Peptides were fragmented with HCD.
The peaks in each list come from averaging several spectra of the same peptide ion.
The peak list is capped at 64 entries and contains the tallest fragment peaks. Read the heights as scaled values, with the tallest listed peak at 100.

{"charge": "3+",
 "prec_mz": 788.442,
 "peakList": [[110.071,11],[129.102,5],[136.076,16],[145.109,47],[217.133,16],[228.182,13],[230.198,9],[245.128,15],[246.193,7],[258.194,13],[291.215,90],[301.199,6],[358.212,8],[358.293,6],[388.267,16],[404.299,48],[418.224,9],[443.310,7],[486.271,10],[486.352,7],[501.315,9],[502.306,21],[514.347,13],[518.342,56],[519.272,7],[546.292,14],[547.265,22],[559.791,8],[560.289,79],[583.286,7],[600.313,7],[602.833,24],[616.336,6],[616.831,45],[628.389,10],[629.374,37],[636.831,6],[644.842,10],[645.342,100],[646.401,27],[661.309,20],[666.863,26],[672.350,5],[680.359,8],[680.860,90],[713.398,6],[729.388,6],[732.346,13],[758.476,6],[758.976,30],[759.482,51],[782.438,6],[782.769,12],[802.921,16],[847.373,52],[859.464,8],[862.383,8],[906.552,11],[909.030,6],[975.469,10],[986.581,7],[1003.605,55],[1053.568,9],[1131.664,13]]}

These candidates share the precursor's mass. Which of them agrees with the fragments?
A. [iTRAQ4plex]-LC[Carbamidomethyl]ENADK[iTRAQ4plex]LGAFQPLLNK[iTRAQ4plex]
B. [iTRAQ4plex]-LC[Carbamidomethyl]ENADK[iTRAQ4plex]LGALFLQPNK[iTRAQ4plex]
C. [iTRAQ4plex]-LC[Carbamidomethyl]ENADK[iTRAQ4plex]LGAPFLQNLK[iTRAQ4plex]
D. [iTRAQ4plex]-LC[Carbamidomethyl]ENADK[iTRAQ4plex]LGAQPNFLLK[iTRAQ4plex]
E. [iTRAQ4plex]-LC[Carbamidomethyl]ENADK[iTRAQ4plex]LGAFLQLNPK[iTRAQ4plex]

Chosen: C ([iTRAQ4plex]-LC[Carbamidomethyl]ENADK[iTRAQ4plex]LGAPFLQNLK[iTRAQ4plex]). Matched b and y ions by option: 18 for A, 17 for B, 25 for C, 18 for D and 18 for E.

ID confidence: 0.99
Peak annotations:
145.109,whole tag
217.133,int. PF-28
230.198,a1
245.128,int. PF
258.194,b1
291.215,y1
358.212,int. PFL
404.299,y2
418.224,b2
443.310,int. K[iTRAQ4plex]LG
486.271,int. PFLQ
501.315,y3-17
502.306,y7(2+)
514.347,int. K[iTRAQ4plex]LGA
518.342,y3
519.272,a3
547.265,b3
560.289,b7(2+)
600.313,int. PFLQN
616.831,b8(2+)
628.389,y4-18
629.374,y4-17
636.831,b9-17(2+)
645.342,b9(2+)
646.401,y4
661.309,b4
672.350,b10-17(2+)
680.860,b10(2+)
713.398,int. PFLQNL
729.388,b11(2+)
732.346,b5
758.976,y11(2+)
759.482,y5
782.438,precursor-18(3+)
782.769,precursor-17(3+)
802.921,b12(2+)
847.373,b6
859.464,b13(2+)
906.552,y6
909.030,y14(2+)
986.581,y7-17
1003.605,y7
1053.568,y16(2+)
1131.664,y9